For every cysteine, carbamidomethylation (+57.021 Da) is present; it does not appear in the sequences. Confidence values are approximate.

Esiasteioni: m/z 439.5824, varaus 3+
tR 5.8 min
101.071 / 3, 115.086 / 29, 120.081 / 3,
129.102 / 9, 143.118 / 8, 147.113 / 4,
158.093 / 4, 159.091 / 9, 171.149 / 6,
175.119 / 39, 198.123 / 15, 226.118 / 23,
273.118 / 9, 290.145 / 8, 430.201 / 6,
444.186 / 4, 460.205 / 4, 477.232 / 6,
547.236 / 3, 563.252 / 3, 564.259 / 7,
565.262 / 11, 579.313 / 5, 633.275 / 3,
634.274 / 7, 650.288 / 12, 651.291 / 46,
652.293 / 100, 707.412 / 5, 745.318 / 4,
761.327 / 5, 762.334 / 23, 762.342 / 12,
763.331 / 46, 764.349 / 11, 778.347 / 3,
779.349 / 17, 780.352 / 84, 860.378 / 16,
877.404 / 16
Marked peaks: 120.081 = imm(F); 158.093 = y1-NH3; 171.149 = a2; 175.119 = y1
Proposed peptide: VVINKPESAGFR (prob. 0.60); or something else (prob. 0.40)
Precursor neutral mass: 1315.725 Da

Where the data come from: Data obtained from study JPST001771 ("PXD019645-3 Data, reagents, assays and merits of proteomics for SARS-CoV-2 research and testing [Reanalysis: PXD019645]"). Digested with trypsin. Which instrument? Orbitrap Fusion Lumos.